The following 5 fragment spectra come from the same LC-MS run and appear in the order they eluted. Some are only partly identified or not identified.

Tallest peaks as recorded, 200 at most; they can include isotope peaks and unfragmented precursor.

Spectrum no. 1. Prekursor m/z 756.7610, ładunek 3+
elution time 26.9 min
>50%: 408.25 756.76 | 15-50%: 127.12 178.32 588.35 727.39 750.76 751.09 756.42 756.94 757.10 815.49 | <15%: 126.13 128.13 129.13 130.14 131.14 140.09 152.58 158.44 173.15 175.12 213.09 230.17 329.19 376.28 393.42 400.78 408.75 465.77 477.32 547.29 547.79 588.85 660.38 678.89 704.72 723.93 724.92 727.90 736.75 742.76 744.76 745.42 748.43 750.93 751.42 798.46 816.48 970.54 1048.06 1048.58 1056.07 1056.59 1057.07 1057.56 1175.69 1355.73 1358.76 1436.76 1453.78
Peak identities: 376.28 y1, 815.49 y5, 408.25 y5++, 465.77 y6++, 547.29 y7++, 400.78 b3++, 1175.69 b6, 588.35 b6++, 1453.78 b8, 727.39 b8++, 798.46 y5-NH3, 1436.76 b8-NH3, 750.76 precursor-H2O+++, 751.09 precursor-NH3+++, 756.76 precursor+++, 230.17 cleaved tag, 126.13 reporter, 127.12 reporter, 128.13 reporter, 129.13 reporter, 130.14 reporter, 131.14 reporter, 408.75 y5++ 13C, 547.79 y7++ 13C, 588.85 b6++ 13C, 727.90 b8++ 13C, 751.42 precursor-NH3+++ 13C, 757.10 precursor+++ 13C
Call: [TMT6plex]-K[TMT6plex]GRPYDYN[Deamidated]GPREK[TMT6plex]
Match confidence: strong
Precursor mass error: -0.9 ppm
Matched intensity: 68%
Residues the ladder does not order: K1-R3, P4-D6, G9-E12

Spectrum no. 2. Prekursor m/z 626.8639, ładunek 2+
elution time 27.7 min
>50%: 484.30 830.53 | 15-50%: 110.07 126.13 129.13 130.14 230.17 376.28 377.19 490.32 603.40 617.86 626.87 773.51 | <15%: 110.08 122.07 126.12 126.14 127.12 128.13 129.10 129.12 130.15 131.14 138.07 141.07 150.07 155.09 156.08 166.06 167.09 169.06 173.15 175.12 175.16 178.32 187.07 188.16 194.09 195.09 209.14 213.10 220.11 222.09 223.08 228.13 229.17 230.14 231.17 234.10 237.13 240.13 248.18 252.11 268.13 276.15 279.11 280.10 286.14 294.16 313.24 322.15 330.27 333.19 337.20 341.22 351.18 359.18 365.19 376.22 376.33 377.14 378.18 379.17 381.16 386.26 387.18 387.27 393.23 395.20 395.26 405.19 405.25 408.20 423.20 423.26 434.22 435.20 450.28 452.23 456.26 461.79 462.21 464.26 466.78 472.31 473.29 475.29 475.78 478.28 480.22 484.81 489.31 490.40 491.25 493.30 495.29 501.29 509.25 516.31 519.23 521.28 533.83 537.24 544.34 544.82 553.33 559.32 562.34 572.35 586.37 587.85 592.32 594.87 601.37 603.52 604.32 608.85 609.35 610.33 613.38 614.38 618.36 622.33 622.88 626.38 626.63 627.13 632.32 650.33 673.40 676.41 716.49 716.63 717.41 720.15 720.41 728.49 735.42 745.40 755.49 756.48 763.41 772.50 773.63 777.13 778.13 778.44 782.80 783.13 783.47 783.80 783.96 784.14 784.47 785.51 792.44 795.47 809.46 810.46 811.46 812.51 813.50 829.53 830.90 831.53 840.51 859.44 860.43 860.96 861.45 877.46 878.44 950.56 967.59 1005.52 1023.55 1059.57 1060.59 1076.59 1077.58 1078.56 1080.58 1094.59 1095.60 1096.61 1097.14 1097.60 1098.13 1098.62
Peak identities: 376.28 y1, 490.32 y2, 603.40 y3, 716.49 y4, 773.51 y5, 830.53 y6, 967.59 y7, 484.30 y7++, 533.83 y8++, 562.34 y9++, 187.07 b2, 286.14 b3, 423.20 b4, 480.22 b5, 537.24 b6, 650.33 b7, 763.41 b8, 877.46 b9, 472.31 y2-H2O, 473.29 y2-NH3, 586.37 y3-NH3, 756.48 y5-NH3, 950.56 y7-NH3, 475.78 y7-NH3++, 169.06 b2-H2O, 268.13 b3-H2O, 405.19 b4-H2O, 462.21 b5-H2O, 519.23 b6-H2O, 632.32 b7-H2O, 745.40 b8-H2O, 859.44 b9-H2O, 860.43 b9-NH3, 395.20 a4, 452.23 a5, 509.25 a6, 622.33 a7, 735.42 a8, 617.86 precursor-H2O++, 626.87 precursor++, 167.09 int(HG-CO), 195.09 int(HG), 209.14 int(VH-CO), 228.13 int(IN), 237.13 int(VH), 252.11 int(HGG), 294.16 int(GVH), 341.22 int(LIN), 351.18 int(GVHG), 365.19 int(HGGL), 110.07 Imm-H, 230.17 cleaved tag, 126.12 reporter, 126.13 reporter, 127.12 reporter, 128.13 reporter, 129.13 reporter, 130.14 reporter, 131.14 reporter, 231.17 cleaved tag 13C, 618.36 precursor-H2O++ 13C, 831.53 y6 13C
Call: EGVHGGLINK[TMT6plex]
Match confidence: very strong
Precursor mass error: -0.5 ppm
Matched intensity: 79%
Residues the ladder does not order: none

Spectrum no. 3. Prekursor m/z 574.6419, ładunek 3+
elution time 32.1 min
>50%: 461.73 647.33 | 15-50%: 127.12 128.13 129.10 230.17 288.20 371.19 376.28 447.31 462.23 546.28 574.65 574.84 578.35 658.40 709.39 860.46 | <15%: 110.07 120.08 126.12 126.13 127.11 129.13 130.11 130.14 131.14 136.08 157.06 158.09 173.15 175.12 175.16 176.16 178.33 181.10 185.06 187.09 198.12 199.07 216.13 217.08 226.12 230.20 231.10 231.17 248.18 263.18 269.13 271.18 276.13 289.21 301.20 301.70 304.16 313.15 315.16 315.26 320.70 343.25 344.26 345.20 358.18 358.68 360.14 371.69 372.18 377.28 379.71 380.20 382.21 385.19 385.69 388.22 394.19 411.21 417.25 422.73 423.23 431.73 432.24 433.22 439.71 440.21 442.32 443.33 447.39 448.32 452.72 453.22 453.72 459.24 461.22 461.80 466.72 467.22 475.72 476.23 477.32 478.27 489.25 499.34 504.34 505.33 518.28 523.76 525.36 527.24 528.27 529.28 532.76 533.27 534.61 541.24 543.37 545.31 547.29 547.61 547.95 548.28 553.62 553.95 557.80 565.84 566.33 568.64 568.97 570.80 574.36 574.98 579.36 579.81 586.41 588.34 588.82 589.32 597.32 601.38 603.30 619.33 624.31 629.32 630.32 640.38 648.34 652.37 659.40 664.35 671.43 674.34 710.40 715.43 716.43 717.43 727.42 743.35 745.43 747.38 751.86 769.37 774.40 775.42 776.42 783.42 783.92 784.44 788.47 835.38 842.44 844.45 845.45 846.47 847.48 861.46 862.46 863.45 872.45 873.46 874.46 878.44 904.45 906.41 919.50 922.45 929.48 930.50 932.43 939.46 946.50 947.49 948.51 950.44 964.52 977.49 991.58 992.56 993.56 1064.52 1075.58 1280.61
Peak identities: 175.12 y1, 288.20 y2, 417.25 y3, 546.28 y4, 647.33 y5, 1075.58 b8, 588.82 b9++, 774.40 b12++, 158.09 y1-NH3, 271.18 y2-NH3, 629.32 y5-H2O, 315.16 y5-H2O++, 579.81 b9-H2O++, 568.64 precursor-H2O+++, 861.46 precursor++, 230.17 cleaved tag, 126.12 reporter, 126.13 reporter, 127.12 reporter, 128.13 reporter, 129.13 reporter, 130.14 reporter, 131.14 reporter, 231.17 cleaved tag 13C, 289.21 y2 13C, 547.29 y4 13C, 568.97 precursor-H2O+++ 13C, 589.32 b9++ 13C, 648.34 y5 13C
Call: IVTDSDSK[TMT6plex]TEELR
Match confidence: moderate

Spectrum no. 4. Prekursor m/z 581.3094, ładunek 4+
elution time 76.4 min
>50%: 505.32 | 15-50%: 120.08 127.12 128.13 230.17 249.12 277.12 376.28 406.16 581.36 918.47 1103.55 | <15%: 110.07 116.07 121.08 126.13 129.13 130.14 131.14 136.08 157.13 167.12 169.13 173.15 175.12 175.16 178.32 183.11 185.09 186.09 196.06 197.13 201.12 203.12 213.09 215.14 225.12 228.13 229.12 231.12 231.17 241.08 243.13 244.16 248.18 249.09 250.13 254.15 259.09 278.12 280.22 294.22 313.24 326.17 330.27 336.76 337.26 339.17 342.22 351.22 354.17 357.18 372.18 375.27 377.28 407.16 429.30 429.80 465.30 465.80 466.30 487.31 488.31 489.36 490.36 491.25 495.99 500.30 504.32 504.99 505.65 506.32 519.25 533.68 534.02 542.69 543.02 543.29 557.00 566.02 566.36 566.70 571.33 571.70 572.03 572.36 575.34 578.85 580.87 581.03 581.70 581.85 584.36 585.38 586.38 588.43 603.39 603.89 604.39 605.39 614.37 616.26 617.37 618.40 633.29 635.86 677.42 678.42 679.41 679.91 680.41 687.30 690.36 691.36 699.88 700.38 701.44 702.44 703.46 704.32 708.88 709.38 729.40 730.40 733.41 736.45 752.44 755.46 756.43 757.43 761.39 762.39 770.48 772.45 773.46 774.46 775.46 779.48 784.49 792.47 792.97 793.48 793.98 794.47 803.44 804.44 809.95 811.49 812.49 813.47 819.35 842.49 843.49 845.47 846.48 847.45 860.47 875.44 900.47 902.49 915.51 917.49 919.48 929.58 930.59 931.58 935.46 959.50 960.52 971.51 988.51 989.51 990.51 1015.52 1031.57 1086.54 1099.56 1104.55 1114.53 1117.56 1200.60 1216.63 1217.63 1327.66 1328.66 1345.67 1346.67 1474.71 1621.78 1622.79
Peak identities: 376.28 y1, 505.32 y2, 604.39 y3, 701.44 y4, 351.22 y4++, 752.44 y11++, 809.95 y12++, 845.47 y13++, 902.49 y14++, 277.12 b2, 406.16 b3, 519.25 b4, 633.29 b5, 704.32 b6, 819.35 b7, 1621.78 b14, 487.31 y2-H2O, 244.16 y2-H2O++, 586.38 y3-H2O, 342.22 y4-H2O++, 616.26 b5-NH3, 687.30 b6-NH3, 249.12 a2, 491.25 a4, 169.13 int(PV-CO), 185.09 int(DP-CO), 197.13 int(PV), 201.12 int(DL-CO), 213.09 int(DP), 215.14 int(TL), 225.12 int(EL-H2O), 228.13 int(LN), 229.12 int(DL), 241.08 int(EE-H2O), 243.13 int(EL), 259.09 int(EE), 326.17 int(LDP), 339.17 int(ELN-H2O), 354.17 int(EEL-H2O), 357.18 int(ELN), 372.18 int(EEL), 120.08 Imm-F, 230.17 cleaved tag, 126.13 reporter, 127.12 reporter, 128.13 reporter, 129.13 reporter, 130.14 reporter, 131.14 reporter, 121.08 Imm-F 13C, 231.17 cleaved tag 13C, 250.13 a2 13C, 278.12 b2 13C, 377.28 y1 13C, 407.16 b3 13C, 488.31 y2-H2O 13C, 506.32 y2 13C, 605.39 y3 13C, 702.44 y4 13C, 1622.79 b14 13C
Call: FEELNADLFRGTLDPVEK[TMT6plex]
Match confidence: very strong
Precursor mass error: -0.9 ppm
Matched intensity: 51%
Residues the ladder does not order: F1-E2, L8-D14

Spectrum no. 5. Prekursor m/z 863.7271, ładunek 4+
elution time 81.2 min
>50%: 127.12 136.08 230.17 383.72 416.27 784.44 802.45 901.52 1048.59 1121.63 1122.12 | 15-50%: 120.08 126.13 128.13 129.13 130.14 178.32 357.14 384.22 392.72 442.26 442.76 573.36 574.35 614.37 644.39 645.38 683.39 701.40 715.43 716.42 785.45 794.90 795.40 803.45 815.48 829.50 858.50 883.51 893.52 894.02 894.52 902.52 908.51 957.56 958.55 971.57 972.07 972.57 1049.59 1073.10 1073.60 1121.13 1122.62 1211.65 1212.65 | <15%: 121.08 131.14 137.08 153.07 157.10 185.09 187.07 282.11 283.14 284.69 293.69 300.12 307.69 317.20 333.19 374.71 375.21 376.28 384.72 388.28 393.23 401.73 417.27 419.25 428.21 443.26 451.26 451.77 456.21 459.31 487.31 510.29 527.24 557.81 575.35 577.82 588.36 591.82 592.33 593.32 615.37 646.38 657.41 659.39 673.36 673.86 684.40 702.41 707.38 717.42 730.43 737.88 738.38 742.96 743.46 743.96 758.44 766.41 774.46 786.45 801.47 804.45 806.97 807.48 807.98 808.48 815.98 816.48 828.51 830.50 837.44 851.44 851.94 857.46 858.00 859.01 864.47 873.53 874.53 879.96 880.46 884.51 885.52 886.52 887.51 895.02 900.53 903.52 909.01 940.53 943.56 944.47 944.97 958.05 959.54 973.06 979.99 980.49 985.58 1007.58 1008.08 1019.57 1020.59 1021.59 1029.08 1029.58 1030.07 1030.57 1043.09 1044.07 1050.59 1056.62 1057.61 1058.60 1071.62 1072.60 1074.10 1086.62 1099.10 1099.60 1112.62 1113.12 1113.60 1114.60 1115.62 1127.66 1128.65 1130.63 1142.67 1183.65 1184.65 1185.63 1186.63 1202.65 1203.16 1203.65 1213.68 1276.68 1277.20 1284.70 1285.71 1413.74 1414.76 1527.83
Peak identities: 376.28 y1, 459.31 y2, 573.36 y3, 644.39 y4, 715.43 y5, 828.51 y6, 957.56 y7, 1056.62 y8, 1127.66 y9, 742.96 y10++, 807.48 y11++, 858.00 y12++, 893.52 y13++, 971.57 y15++, 1029.08 y16++, 1072.60 y17++, 1121.13 y18++, 1202.65 y19++, 317.20 b1, 416.27 b2, 614.37 b4, 701.40 b5, 802.45 b6, 901.52 b7, 1048.59 b8, 1211.65 b9, 940.53 y7-NH3, 1112.62 y18-NH3++, 683.39 b5-H2O, 784.44 b6-H2O, 883.51 b7-H2O, 388.28 a2, 774.46 a6, 873.53 a7, 1020.59 a8, 1183.65 a9, 157.10 int(GV), 185.09 int(PS), 282.11 int(PSD-H2O), 300.12 int(PSD), 357.14 int(PSDG), 456.21 int(PSDGV), 487.31 int(EK[TMT6plex]), 527.24 int(PSDGVA), 659.39 int(ATEK[TMT6plex]), 120.08 Imm-F, 136.08 Imm-Y, 230.17 cleaved tag, 126.13 reporter, 127.12 reporter, 128.13 reporter, 129.13 reporter, 130.14 reporter, 131.14 reporter, 121.08 Imm-F 13C, 137.08 Imm-Y 13C, 417.27 b2 13C, 615.37 b4 13C, 684.40 b5-H2O 13C, 702.41 b5 13C, 785.45 b6-H2O 13C, 786.45 b6-H2O 13C2, 803.45 b6 13C, 804.45 b6 13C2, 807.98 y11++ 13C, 808.48 y11++ 13C2, 874.53 a7 13C, 884.51 b7-H2O 13C, 885.52 b7-H2O 13C2, 894.02 y13++ 13C, 894.52 y13++ 13C2, 895.02 y13++ 13C3, 902.52 b7 13C, 903.52 b7 13C2, 972.07 y15++ 13C, 972.57 y15++ 13C2, 973.06 y15++ 13C3, 1021.59 a8 13C, 1029.58 y16++ 13C, 1030.07 y16++ 13C2, 1030.57 y16++ 13C3, 1049.59 b8 13C, 1050.59 b8 13C2, 1073.10 y17++ 13C, 1073.60 y17++ 13C2, 1074.10 y17++ 13C3, 1113.12 y18-NH3++ 13C, 1121.63 y18++ 13C, 1122.12 y18++ 13C2, 1122.62 y18++ 13C3, 1184.65 a9 13C, 1212.65 b9 13C
Call: [TMT6plex]-SVPTSTVFYPSDGVATEK[TMT6plex]AVELAANT[Dehydrated]K[TMT6plex]
Match confidence: strong
Precursor mass error: -1.8 ppm
Matched intensity: 63%
Residues the ladder does not order: P3-T4, G13-V14

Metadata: Origin (species): Homo sapiens. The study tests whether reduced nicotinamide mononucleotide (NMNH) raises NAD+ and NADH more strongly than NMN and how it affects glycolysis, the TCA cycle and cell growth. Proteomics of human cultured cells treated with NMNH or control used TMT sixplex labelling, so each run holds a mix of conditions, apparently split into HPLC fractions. Proteins were proteolysed with trypsin. The instrument was Orbitrap Fusion Lumos, and the fragmentation method was HCD.